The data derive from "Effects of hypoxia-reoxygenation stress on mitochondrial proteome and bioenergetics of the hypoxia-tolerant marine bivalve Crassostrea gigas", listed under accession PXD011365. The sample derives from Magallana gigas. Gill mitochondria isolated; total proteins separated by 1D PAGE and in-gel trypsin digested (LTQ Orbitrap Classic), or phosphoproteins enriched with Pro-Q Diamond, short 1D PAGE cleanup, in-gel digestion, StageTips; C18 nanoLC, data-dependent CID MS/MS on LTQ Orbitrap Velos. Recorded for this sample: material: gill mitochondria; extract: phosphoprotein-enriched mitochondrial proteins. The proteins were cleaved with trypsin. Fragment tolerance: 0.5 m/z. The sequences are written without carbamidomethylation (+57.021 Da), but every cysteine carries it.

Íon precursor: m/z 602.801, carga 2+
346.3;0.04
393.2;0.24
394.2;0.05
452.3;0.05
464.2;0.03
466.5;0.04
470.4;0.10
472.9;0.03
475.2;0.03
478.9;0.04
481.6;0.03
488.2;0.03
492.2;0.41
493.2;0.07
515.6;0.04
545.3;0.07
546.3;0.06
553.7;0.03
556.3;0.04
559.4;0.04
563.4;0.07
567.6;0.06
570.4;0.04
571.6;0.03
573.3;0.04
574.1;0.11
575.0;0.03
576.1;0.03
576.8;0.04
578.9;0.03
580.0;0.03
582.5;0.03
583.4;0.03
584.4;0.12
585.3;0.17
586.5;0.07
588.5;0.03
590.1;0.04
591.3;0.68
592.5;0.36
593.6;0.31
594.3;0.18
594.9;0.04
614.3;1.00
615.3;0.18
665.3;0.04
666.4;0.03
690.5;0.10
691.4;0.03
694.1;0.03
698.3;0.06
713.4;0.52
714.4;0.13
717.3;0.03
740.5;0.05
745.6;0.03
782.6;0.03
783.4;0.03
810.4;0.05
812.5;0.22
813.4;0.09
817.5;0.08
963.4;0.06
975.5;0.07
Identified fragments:
m/z 346.3: y3
m/z 393.2: b3
m/z 394.2: b3 iso1
m/z 464.2: a4
m/z 475.2: b4-NH3
m/z 492.2: b4
m/z 493.2: b4 iso1
m/z 573.3: b5-H2O
m/z 591.3: b5
m/z 614.3: y6
m/z 615.3: y6 iso1
m/z 713.4: y7
m/z 714.4: y7 iso1
m/z 812.5: y8
m/z 813.4: y8 iso1
m/z 975.5: y9
Plausible peptides: {"NDYVVPGNAQK": 0.99}
Molecular formula: C52H81N15O18
Calculated mass: 1203.5884 Da
Intensity explained: 55%
Backbone bonds with an ion: 5 of 10
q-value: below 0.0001
Neutral mass: 1203.587 Da
Residues whose order the peaks leave open: N1-D2, P6-N8, A9-K11